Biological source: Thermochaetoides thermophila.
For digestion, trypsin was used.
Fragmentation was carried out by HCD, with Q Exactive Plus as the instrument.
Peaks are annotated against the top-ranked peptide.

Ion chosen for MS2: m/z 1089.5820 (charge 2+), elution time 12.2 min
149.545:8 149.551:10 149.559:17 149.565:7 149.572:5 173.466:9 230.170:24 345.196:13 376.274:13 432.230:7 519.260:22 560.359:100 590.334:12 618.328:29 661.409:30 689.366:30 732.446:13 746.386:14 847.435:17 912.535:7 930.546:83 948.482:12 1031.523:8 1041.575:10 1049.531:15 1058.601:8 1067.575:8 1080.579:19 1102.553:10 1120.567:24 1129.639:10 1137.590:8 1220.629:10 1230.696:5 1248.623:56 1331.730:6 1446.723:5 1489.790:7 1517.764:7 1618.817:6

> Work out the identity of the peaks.
  376.274 y1
  560.359 y3
  661.409 y4
  732.446 y5
  930.546 y7
  1058.601 y8
  1129.639 y9
  1230.696 y10
  1331.730 y11
  1489.790 y13
  345.196 b1
  432.230 b2
  519.260 b3
  618.328 b4
  689.366 b5
  746.386 b6
  847.435 b7
  948.482 b8
  1049.531 b9
  1120.567 b10
  1248.623 b11
  1446.723 b13
  1517.764 b14
  1618.817 b15
  912.535 y7-H2O
  1041.575 y8-NH3
  1031.523 b9-H2O
  1102.553 b10-H2O
  590.334 a4
  1220.629 a11
  1080.579 parent-H2O++
  230.170 intact tag

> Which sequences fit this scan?
[TMT6plex]-DSSVAGTTTAQPTATPSK[TMT6plex] - 0.99

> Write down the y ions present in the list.
y1, y3, y4, y5, y7, y8, y9, y10, y11 and y13.